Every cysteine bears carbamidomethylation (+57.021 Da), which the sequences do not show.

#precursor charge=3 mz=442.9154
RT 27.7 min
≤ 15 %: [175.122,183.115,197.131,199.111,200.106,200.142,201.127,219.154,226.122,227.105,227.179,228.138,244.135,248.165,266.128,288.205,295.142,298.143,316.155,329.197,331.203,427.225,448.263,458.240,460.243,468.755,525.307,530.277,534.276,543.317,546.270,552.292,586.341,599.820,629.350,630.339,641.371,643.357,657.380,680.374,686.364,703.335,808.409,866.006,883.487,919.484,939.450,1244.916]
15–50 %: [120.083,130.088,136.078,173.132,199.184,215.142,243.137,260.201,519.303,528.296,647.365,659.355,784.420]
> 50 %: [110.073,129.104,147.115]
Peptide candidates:
#1 KDSIVHQAGMLK	firm
Modified residues: none
Formula: C57H99N17O17S
Monoisotopic mass: 1325.7126 Da
Precursor mass error: +8.9 ppm
Backbone bonds with an ion: 10 of 11
Fragment assignments:
129.104	y1-H2O
110.073	immonium H
147.115	y1
130.088	y1-NH3
519.303	y5
784.420	y7
647.365	y6
173.132	int SI-CO
260.201	y2
630.339	y6-NH3
460.243	b9-NH3(2+)
448.263	y4
680.374	b6
883.487	y8
244.135	b2
468.755	b9(2+)
201.127	int SI
298.143	int DSI-H2O
266.128	int HQ
316.155	int DSI
226.122	b2-H2O
525.307	b5-H2O
919.484	b9-NH3
200.106	int QA
427.225	b4-NH3
543.317	b5
183.115	int SI-H2O
534.276	b10(2+)
227.105	b2-NH3
599.820	y11(2+)

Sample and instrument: The biological source of the sample is Homo sapiens. Peptides were fragmented with HCD.